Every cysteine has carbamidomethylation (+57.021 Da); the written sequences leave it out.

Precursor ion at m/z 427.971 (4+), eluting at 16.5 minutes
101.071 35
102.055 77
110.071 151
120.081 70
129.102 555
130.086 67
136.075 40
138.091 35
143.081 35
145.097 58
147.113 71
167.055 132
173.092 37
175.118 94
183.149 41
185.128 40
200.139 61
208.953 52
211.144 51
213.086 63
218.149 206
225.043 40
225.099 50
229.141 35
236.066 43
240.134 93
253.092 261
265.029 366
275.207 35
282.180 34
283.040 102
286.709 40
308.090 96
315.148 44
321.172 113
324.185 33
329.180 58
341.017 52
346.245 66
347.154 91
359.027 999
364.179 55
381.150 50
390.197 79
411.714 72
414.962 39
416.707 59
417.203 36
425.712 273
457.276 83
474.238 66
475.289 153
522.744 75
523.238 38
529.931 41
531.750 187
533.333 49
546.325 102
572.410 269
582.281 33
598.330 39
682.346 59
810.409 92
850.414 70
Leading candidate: DHQLREAPDTAEKAK (prob. 99%)
PTMs: none
Monoisotopic mass: 1707.8540 Da
Explained intensity: 46%
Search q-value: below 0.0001
Protein: Coiled-coil domain-containing protein 124 (CCDC124, Q96CT7)
Residues: 107-121
Protein's organism: Homo sapiens
Assigned peaks: {"101.071": "Q immonium", "102.055": "E immonium", "110.071": "H immonium", "129.102": "y1-H2O", "130.086": "y1-NH3", "147.113": "y1", "200.139": "y2-H2O", "218.149": "y2", "225.099": "a2", "229.141": "y4-H2O++", "253.092": "b2", "324.185": "y6++", "329.180": "internal AEK", "346.245": "y3", "381.150": "b3", "390.197": "b6++", "416.707": "b7-H2O++", "417.203": "b7-NH3++", "425.712": "b7++", "457.276": "y4-H2O", "474.238": "b8++", "475.289": "y4", "522.744": "b9-H2O++", "523.238": "b9-NH3++", "531.750": "b9++", "546.325": "y5", "582.281": "b10++", "850.414": "b7"}

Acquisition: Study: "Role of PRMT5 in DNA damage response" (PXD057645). This sample is of Homo sapiens origin. Protein cleavage by trypsin. Spectra were acquired by HCD fragmentation; the instrument was Orbitrap Exploris 240.